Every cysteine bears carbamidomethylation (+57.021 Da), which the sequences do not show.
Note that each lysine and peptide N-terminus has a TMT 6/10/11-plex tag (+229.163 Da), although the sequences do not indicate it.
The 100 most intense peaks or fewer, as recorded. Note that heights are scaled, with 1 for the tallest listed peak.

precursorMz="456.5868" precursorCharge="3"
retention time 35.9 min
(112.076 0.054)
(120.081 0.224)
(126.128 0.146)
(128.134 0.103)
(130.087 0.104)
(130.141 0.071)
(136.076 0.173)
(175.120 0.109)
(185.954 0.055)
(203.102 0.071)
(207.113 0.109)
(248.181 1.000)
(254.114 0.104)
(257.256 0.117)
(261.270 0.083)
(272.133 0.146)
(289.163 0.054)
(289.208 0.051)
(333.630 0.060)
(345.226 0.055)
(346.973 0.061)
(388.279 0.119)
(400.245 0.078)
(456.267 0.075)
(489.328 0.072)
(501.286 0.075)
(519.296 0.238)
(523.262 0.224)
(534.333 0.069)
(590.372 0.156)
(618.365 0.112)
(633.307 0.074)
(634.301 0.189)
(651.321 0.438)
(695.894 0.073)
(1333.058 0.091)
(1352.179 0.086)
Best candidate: TTSVVQSFNR, firm, 99%
Modifications: only the fixed ones
Chemical formula: C56[13C]4H99N16[15N]O19
Calculated mass: 1366.7408 Da
Bond coverage: 6 of 9
Neutral mass: 1366.739 Da
Cleavage: one end was not made by the enzyme
Peak annotations:
175.120,y1
289.163,y2
523.262,y4
651.321,y5
519.296,b3
618.365,b4
272.133,y2-NH3
633.307,y5-H2O
634.301,y5-NH3
501.286,b3-H2O
590.372,a4
120.081,imm. F
126.128,tag reporter
128.134,tag reporter
130.141,tag reporter

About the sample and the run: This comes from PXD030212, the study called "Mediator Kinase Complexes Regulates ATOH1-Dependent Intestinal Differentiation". The sample analysed here came from Mus musculus. The study asks how the Mediator kinases CDK8 and CDK19 control intestinal secretory cell differentiation. Mouse small intestinal organoids lacking both kinases were compared with wild-type organoids by phospho-proteomics, and Mediator and SWI/SNF interactors were identified by immunoprecipitation (MED1, MED12, ARID1A, IgG controls). The one deposited run is a TMT-multiplexed mix of conditions. Proteins were cut into peptides with trypsin. Mass spectrometer: Orbitrap Exploris 480.